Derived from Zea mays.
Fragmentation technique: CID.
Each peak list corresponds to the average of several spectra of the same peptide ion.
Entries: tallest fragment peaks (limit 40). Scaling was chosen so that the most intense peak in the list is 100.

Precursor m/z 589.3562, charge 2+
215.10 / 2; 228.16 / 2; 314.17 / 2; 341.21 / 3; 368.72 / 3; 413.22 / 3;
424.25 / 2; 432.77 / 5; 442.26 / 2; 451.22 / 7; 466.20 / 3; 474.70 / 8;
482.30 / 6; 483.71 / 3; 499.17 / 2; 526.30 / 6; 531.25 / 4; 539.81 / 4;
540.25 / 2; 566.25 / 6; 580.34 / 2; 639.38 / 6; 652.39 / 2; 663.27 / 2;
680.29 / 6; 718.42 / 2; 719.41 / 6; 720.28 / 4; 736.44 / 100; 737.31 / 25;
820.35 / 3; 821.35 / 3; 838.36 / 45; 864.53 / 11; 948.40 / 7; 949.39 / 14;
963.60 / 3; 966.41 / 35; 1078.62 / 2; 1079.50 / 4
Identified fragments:
- 413.22: y3
- 526.30: y4
- 639.38: y5
- 736.44: y6
- 368.72: y6^2+
- 864.53: y7
- 432.77: y7^2+
- 963.60: y8
- 482.30: y8^2+
- 1078.62: y9
- 539.81: y9^2+
- 215.10: b2
- 314.17: b3
- 442.26: b4
- 652.39: b6
- 718.42: y6-18
- 719.41: y6-17
- 424.25: b4-18
- 580.34: precursor-18^2+
- 228.16: VK internal
Sequence: VDVKPLITHR
Conf.: secure
Mods: none
Formula: C53H92N16O14
Explained intensity: 48%
Residues whose order the peaks leave open: T8-R10